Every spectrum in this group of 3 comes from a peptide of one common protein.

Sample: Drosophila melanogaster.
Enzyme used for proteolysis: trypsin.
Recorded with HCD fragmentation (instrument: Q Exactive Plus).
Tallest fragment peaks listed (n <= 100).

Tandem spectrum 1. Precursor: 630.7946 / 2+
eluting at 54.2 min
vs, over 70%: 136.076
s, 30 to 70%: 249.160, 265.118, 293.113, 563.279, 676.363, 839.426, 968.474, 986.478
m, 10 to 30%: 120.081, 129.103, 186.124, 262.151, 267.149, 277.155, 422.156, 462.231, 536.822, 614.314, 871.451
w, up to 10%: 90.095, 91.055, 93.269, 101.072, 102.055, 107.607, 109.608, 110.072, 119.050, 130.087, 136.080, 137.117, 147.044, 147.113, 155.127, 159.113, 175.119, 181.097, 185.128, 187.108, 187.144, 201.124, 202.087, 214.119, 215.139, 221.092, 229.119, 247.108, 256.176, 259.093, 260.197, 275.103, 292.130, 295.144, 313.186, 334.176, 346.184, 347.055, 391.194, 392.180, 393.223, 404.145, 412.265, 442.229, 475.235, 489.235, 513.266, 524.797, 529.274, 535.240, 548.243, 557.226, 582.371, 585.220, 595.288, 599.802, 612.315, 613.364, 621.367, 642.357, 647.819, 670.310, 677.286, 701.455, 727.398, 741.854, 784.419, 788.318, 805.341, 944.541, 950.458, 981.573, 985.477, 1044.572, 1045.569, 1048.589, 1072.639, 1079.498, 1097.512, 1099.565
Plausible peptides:
- YEEYLTAESR	very high
Peak annotations: 102.055: imm. E; 136.076: imm. Y; 175.119: y1; 187.144: internal LT-CO; 215.139: internal LT; 249.160: internal YL-CO; 259.093: internal EE; 262.151: y2; 265.118: a2; 275.103: b2-H2O; 277.155: internal YL; 293.113: b2; 391.194: y3; 404.145: b3-H2O; 422.156: b3; 462.231: y4; 535.240: internal EEYL; 557.226: a4; 563.279: y5; 585.220: b4; 676.363: y6; 839.426: y7; 950.458: y8-H2O; 968.474: y8; 1079.498: y9-H2O; 1097.512: y9
Probable second peptide in the scan: FFYQESDGGGR, 2+, precursor 631.78. Ions: 295.144: b2; 346.184: y4; 548.243: y6; 677.286: y7; 805.341: y8

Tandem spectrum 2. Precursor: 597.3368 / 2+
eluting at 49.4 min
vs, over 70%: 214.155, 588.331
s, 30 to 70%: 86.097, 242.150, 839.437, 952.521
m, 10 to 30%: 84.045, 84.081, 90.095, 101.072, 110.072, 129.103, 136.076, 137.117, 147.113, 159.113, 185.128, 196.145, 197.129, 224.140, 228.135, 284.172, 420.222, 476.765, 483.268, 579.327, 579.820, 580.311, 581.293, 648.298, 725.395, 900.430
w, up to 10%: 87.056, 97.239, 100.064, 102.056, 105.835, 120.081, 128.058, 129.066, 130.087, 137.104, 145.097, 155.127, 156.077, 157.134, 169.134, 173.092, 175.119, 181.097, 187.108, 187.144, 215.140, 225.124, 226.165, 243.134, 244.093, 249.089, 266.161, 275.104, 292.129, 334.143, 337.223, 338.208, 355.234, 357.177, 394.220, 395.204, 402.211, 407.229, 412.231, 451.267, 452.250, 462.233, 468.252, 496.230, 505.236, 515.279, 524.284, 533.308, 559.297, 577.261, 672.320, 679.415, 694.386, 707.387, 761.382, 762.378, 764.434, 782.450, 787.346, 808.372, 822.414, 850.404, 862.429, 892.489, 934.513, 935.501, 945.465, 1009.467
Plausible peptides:
- QILNEIAQHK	very high
Peak annotations: 84.045: imm. E-H2O; 84.081: imm. K-NH3; 86.097: imm. L/I; 87.056: imm. N; 101.072: a1; 102.056: imm. E; 110.072: imm. H; 129.103: y1-H2O; 130.087: y1-NH3; 147.113: y1; 157.134: internal IA-CO; 185.128: internal IA; 214.155: a2; 215.140: internal EI-CO; 224.140: b2-H2O; 225.124: b2-NH3; 228.135: internal LN; 242.150: b2; 243.134: internal EI; 244.093: internal NE; 266.161: y2-H2O; 284.172: y2; 337.223: b3-H2O; 338.208: b3-NH3; 355.234: b3; 357.177: internal LNE; 394.220: y3-H2O; 395.204: y3-NH3; 412.231: y3; 420.222: y7(2+); 451.267: b4-H2O; 452.250: b4-NH3; 468.252: y8-NH3(2+); 476.765: y8(2+); 483.268: y4; 515.279: b9-H2O(2+); 524.284: b9(2+); 533.308: y9(2+); 579.327: y5-NH3; 580.311: b5-H2O; 581.293: b5-NH3; 588.331: precursor-H2O(2+); 707.387: y6-H2O; 725.395: y6; 764.434: b7-H2O; 822.414: y7-NH3; 839.437: y7; 892.489: b8-H2O; 934.513: y8-H2O; 935.501: y8-NH3; 952.521: y8

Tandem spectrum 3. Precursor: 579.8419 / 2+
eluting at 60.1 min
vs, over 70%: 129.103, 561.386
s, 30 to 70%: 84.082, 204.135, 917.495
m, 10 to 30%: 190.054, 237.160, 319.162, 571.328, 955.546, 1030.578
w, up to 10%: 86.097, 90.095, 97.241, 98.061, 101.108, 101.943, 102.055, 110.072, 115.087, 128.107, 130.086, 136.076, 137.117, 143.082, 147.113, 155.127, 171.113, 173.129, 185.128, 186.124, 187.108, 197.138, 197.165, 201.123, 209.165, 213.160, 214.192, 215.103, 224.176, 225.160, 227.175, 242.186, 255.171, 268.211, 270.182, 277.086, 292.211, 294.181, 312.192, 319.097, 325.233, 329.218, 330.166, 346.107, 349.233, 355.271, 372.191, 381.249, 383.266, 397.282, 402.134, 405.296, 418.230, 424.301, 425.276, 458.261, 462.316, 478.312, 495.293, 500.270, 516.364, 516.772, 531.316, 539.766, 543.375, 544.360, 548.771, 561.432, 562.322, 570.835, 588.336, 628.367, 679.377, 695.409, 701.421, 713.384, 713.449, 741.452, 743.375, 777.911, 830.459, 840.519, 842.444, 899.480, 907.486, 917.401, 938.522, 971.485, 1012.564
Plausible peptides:
- KLSELGLVDGK	very high
Peak annotations: 84.082: imm. K-NH3; 86.097: imm. L/I; 101.108: a1; 102.055: imm. E; 129.103: y1-H2O; 130.086: y1-NH3; 147.113: y1; 186.124: y2-H2O; 187.108: y2-NH3; 204.135: y2; 214.192: a2; 224.176: b2-H2O; 225.160: b2-NH3; 242.186: b2; 270.182: internal GLV; 312.192: b3-NH3; 319.162: y3; 329.218: b3; 330.166: internal LSE; 383.266: internal LGLV; 418.230: y4; 458.261: b4; 531.316: y5; 570.835: precursor-H2O(2+); 571.328: precursor-NH3(2+); 588.336: y6; 628.367: b6; 701.421: y7; 741.452: b7; 830.459: y8; 840.519: b8; 899.480: y9-H2O; 917.495: y9; 938.522: b9-NH3; 955.546: b9; 1012.564: b10; 1030.578: y10

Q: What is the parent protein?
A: Protein peanut (pnut, P40797).

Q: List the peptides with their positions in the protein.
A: YEEYLTAESR (231-240), QILNEIAQHK (303-312), KLSELGLVDGK (408-418).

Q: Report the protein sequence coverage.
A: 6%, that is 31 of 539 residues.